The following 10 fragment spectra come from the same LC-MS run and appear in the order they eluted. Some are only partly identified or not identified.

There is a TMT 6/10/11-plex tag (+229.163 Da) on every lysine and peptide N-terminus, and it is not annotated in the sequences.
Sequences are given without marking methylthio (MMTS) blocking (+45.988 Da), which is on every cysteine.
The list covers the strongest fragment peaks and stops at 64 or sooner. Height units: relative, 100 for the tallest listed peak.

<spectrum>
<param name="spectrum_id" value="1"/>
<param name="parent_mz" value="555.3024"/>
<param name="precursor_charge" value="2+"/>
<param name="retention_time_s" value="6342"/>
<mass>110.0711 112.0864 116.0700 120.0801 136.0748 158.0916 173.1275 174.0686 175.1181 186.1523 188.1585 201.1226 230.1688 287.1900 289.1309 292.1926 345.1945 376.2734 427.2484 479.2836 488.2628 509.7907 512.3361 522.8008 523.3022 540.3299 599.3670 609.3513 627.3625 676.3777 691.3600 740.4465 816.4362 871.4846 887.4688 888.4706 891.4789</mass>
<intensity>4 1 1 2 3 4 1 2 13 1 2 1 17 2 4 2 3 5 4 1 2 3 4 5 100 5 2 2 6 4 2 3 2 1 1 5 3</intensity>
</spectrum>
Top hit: GM(ox)GLSLMR, 90%
Peak annotations: y1 (175.1181), y6 (676.3777), b1 (287.1900), b5 (691.3600), y1-NH3 (158.0916), y2-NH3 (289.1309), y4-H2O (488.2628), b3-CH4SO (427.2484), b5-CH4SO (627.3625), b6-CH4SO (740.4465), precursor-CH4SO²⁺ (523.3022), R-NH3 immonium (112.0864), whole tag (230.1688)

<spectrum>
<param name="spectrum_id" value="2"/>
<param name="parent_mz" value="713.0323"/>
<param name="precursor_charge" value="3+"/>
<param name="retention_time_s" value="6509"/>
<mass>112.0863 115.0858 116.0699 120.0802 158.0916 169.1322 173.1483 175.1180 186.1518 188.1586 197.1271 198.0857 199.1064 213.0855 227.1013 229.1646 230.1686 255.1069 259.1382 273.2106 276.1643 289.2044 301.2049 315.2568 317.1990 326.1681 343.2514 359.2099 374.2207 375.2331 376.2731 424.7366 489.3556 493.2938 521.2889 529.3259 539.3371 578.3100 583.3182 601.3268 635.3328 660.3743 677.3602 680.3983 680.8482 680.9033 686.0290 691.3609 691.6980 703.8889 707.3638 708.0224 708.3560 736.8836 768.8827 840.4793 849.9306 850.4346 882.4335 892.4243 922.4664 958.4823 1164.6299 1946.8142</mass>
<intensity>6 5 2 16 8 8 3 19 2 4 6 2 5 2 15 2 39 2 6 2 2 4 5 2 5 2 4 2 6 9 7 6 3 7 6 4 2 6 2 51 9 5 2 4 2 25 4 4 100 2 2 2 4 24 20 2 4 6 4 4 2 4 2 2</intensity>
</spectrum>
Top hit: SGFGGM(ox)SSPVIRDPEVTR, 99%
Peak annotations: y1 (175.1180), y2 (276.1643), y3 (375.2331), y5 (601.3268), y16²⁺ (882.4335), b1 (317.1990), b2 (374.2207), b3 (521.2889), b4 (578.3100), b5 (635.3328), b13²⁺ (768.8827), y1-NH3 (158.0916), y2-NH3 (259.1382), y5-H2O (583.3182), y10-NH3 (1164.6299), y16-CH4SO²⁺ (850.4346), b16-H2O²⁺ (922.4664), a1 (289.2044), a3 (493.2938), precursor-CH4SO³⁺ (691.6980), PEV internal (326.1681), R-NH3 immonium (112.0863), F immonium (120.0802), whole tag (230.1686)

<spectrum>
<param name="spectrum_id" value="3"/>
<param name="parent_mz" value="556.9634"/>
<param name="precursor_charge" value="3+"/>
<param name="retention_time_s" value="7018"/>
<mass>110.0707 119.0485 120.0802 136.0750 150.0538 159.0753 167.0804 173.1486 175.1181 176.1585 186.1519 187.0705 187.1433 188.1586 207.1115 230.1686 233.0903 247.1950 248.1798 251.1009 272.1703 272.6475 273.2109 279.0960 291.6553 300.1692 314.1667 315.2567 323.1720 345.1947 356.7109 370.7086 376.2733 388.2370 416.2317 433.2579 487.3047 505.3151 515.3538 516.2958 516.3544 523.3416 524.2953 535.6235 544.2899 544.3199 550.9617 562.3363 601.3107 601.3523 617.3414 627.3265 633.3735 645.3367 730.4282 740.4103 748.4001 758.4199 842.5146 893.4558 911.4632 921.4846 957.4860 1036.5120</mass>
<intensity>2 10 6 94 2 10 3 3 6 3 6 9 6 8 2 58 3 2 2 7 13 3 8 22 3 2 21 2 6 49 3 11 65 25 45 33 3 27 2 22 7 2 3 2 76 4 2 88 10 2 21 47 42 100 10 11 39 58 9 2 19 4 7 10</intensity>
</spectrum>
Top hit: DAQTLYDAGEK, 99%
Peak annotations: y1 (376.2733), y2 (505.3151), y3 (562.3363), y4 (633.3735), y5 (748.4001), y6 (911.4632), y9²⁺ (627.3265), b1 (345.1947), b2 (416.2317), b3 (544.2899), b4 (645.3367), b5 (758.4199), b6 (921.4846), b7 (1036.5120), y2-H2O (487.3047), y6-H2O (893.4558), b5-H2O (740.4103), a2 (388.2370), a3 (516.2958), a4 (617.3414), a5 (730.4282), precursor-H2O³⁺ (550.9617), DA-CO internal (159.0753), DA internal (187.0705), YD-CO internal (251.1009), YD internal (279.0960), Y immonium (136.0750), whole tag (230.1686)

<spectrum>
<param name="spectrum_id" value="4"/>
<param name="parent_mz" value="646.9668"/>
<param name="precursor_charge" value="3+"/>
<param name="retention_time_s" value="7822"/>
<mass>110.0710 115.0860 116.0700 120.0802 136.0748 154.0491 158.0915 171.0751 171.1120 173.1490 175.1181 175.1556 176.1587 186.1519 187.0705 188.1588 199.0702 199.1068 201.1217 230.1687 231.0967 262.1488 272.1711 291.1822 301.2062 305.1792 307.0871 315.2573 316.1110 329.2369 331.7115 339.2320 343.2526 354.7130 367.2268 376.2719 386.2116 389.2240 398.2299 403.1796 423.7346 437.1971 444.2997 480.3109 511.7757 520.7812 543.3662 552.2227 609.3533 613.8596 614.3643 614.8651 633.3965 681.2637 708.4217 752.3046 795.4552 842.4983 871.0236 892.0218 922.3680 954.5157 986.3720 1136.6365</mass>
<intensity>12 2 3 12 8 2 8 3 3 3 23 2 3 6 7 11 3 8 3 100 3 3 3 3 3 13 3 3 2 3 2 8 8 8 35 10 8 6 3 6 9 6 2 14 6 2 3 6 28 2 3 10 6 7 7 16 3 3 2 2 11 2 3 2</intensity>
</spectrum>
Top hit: HLEVSSASM(ox)AEDLCR, 99%
Peak annotations: y1 (175.1181), y3 (437.1971), y4 (552.2227), y5 (681.2637), y6 (752.3046), y8 (986.3720), b1 (367.2268), b2 (480.3109), b3 (609.3533), b3²⁺ (305.1792), b4 (708.4217), b4²⁺ (354.7130), b5 (795.4552), b5²⁺ (398.2299), b8²⁺ (520.7812), y1-NH3 (158.0915), y2-NH3 (307.0871), y2-NH3²⁺ (154.0491), y8-CH4SO (922.3680), b5-H2O²⁺ (389.2240), b8-H2O²⁺ (511.7757), a1 (339.2320), AED internal (316.1110), EVSS internal (403.1796), H immonium (110.0710), whole tag (230.1687)

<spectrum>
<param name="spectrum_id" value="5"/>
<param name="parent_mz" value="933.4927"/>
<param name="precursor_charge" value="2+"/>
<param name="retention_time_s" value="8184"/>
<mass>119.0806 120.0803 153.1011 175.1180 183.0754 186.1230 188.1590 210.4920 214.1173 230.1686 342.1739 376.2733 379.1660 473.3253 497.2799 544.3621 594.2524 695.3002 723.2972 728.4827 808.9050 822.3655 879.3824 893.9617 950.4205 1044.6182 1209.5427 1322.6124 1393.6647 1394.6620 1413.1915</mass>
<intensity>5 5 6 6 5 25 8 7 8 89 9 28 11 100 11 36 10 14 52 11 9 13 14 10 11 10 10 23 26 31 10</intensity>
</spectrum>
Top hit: CTGGEVGATSALAPK, 99%
Peak annotations: y1 (376.2733), y2 (473.3253), y3 (544.3621), y5 (728.4827), y9 (1044.6182), b1 (379.1660), b4 (594.2524), b5 (723.2972), b6 (822.3655), b7 (879.3824), b8 (950.4205), b11 (1209.5427), b12 (1322.6124), b13 (1393.6647), a5 (695.3002), whole tag (230.1686), b13 iso1 (1394.6620)

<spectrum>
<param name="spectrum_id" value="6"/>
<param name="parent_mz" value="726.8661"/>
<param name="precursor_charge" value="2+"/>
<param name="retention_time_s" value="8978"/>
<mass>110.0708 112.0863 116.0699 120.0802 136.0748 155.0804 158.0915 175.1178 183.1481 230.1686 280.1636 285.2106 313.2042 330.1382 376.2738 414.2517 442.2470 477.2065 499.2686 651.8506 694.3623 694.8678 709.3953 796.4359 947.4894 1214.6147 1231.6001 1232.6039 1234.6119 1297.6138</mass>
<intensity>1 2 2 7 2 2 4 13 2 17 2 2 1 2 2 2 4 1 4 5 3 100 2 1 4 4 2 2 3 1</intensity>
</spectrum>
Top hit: M(ox)EGPLSVFGDR, 60%
Peak annotations: y1 (175.1178), y9 (947.4894), y1-NH3 (158.0915), y3-NH3 (330.1382), y4-NH3 (477.2065), b2-CH4SO (442.2470), b3-CH4SO (499.2686), b6-CH4SO (796.4359), precursor-CH4SO²⁺ (694.8678), R-NH3 immonium (112.0863), F immonium (120.0802), whole tag (230.1686)

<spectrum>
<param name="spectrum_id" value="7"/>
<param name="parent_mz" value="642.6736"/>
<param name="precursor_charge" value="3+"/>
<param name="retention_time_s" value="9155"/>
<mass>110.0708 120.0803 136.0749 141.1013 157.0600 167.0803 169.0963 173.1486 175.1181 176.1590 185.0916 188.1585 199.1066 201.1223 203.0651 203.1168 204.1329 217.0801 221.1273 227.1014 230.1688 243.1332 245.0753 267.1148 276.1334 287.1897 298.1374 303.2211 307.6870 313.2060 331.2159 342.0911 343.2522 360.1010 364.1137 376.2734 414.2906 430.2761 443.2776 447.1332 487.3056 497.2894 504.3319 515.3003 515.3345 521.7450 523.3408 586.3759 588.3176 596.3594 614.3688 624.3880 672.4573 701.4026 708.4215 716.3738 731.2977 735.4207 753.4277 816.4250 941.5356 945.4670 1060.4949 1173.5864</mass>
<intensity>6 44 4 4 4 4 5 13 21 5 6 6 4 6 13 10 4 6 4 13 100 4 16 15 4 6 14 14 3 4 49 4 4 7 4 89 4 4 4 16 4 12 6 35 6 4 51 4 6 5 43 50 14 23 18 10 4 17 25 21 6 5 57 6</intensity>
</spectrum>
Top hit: TPSVSDEDLETFK, 99%
Peak annotations: y1 (376.2734), y2 (523.3408), y3 (624.3880), y4 (753.4277), b1 (331.2159), b3 (515.3003), b4 (614.3688), b5 (701.4026), b6 (816.4250), b7 (945.4670), b8 (1060.4949), b9 (1173.5864), y4-H2O (735.4207), b3-H2O (497.2894), b4-H2O (596.3594), a1 (303.2211), a3 (487.3056), a4 (586.3759), PS-H2O internal (167.0803), PS internal (185.0916), SD internal (203.0651), DE-CO internal (217.0801), LE internal (243.1332), DE internal (245.0753), DED-H2O internal (342.0911), DED internal (360.1010), SDED internal (447.1332), F immonium (120.0803), whole tag (230.1688)

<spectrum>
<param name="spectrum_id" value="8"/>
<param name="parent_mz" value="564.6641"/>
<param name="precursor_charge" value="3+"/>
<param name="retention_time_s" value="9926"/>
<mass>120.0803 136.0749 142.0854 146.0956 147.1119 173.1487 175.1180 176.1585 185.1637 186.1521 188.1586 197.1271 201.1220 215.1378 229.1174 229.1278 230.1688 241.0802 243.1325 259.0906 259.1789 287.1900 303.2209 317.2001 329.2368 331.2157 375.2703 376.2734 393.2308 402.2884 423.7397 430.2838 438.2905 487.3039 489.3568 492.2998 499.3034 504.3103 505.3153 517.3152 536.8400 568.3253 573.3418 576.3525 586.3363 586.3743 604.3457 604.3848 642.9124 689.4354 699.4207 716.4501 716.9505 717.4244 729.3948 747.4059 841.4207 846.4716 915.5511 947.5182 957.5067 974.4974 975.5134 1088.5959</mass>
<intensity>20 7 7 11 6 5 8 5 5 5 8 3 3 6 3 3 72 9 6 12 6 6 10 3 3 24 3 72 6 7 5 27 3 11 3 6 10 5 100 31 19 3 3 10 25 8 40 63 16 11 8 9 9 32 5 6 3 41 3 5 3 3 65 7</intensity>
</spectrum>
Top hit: TVSSLEEIVEK, 99%
Peak annotations: y1 (376.2734), y2 (505.3153), y3 (604.3848), b1 (331.2157), b2 (430.2838), b3 (517.3152), b4 (604.3457), b5 (717.4244), b6 (846.4716), b7 (975.5134), b8 (1088.5959), y2-H2O (487.3039), y3-H2O (586.3743), b3-H2O (499.3034), b4-H2O (586.3363), b5-H2O (699.4207), b7-H2O (957.5067), a1 (303.2209), a2 (402.2884), a4 (576.3525), a5 (689.4354), a7 (947.5182), SL internal (201.1220), LE-CO internal (215.1378), VE internal (229.1174), EE-H2O internal (241.0802), LE internal (243.1325), EE internal (259.0906), whole tag (230.1688)

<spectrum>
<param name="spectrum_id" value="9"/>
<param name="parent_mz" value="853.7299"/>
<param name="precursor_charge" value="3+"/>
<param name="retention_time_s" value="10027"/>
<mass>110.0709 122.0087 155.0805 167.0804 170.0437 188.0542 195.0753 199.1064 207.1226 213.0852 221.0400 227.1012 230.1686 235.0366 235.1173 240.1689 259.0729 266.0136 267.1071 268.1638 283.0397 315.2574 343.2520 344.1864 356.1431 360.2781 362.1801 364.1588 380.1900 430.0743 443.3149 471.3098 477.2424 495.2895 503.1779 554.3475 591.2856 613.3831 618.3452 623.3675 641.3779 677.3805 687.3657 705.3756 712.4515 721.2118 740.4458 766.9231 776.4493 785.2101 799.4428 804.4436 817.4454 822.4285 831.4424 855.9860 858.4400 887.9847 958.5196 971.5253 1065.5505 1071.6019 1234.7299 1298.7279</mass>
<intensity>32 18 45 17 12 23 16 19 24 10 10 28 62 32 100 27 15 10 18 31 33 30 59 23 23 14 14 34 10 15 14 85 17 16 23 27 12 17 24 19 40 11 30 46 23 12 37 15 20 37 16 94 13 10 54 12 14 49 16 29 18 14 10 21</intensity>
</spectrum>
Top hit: LQM(ox)SVPGILNPHEIPEEM(ox)CD, 99%
Peak annotations: y2 (283.0397), y3 (430.0743), y6 (785.2101), b1 (343.2520), b2 (471.3098), b3 (618.3452), b4 (705.3756), b5 (804.4436), b7 (958.5196), b8 (1071.6019), b10 (1298.7279), b12²⁺ (766.9231), b13²⁺ (831.4424), b14²⁺ (887.9847), b17²⁺ (1065.5505), y6-CH4SO (721.2118), b3-CH4SO (554.3475), b4-CH4SO (641.3779), b4-H2O (687.3657), b5-CH4SO (740.4458), b10-CH4SO (1234.7299), a1 (315.2574), a2 (443.3149), a4 (677.3805), a5 (776.4493), PG internal (155.0805), PE-CO internal (199.1064), PH-CO internal (207.1226), PE internal (227.1012), PH internal (235.1173), HE internal (267.1071), PGI internal (268.1638), PEE internal (356.1431), HEI-H2O internal (362.1801), PHE internal (364.1588), HEI internal (380.1900), PHEI internal (477.2424), PGILN internal (495.2895), PEEM(ox) internal (503.1779), H immonium (110.0709), whole tag (230.1686)

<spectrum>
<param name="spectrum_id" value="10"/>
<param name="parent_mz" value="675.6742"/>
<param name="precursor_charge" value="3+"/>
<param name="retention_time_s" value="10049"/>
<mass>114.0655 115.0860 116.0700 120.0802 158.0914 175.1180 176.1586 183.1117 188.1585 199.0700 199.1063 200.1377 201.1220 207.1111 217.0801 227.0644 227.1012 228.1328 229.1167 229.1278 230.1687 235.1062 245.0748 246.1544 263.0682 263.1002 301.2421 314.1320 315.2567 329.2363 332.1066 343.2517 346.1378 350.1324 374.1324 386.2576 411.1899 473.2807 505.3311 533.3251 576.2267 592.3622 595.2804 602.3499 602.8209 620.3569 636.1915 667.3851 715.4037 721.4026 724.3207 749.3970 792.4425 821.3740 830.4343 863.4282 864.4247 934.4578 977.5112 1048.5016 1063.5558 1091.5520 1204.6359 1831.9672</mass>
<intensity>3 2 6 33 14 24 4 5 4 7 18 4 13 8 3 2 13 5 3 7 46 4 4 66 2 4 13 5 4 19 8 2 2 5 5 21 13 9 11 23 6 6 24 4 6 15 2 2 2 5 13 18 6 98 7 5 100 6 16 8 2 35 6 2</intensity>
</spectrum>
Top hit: VGFSEDINLPESFDAR, 99%
Peak annotations: y1 (175.1180), y2 (246.1544), y5 (595.2804), y6 (724.3207), y7 (821.3740), y7²⁺ (411.1899), y8 (934.4578), y9 (1048.5016), b1 (329.2363), b2 (386.2576), b3 (533.3251), b4 (620.3569), b5 (749.3970), b6 (864.4247), b7 (977.5112), b8 (1091.5520), b9 (1204.6359), y1-NH3 (158.0914), y2-NH3 (229.1278), b4-H2O (602.3499), a1 (301.2421), a3 (505.3311), a4 (592.3622), a5 (721.4026), a8 (1063.5558), SE-H2O internal (199.0700), PE-CO internal (199.1063), IN-CO internal (200.1377), DI-CO internal (201.1220), FS-CO internal (207.1111), SE internal (217.0801), ED-H2O internal (227.0644), PE internal (227.1012), IN internal (228.1328), DI internal (229.1167), FS internal (235.1062), ED internal (245.0748), FD internal (263.1002), PES internal (314.1320), SED internal (332.1066), SFD internal (350.1324), PESFD internal (576.2267), F immonium (120.0802), whole tag (230.1687)

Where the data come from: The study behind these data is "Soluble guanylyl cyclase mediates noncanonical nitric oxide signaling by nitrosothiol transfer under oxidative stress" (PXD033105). Species in the dataset: Mus musculus and Rattus norvegicus. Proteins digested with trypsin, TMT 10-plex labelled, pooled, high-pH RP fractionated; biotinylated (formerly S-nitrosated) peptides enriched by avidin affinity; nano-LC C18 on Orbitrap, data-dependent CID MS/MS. Proteins were cut into peptides with trypsin. Mass spectrometer: Q Exactive HF.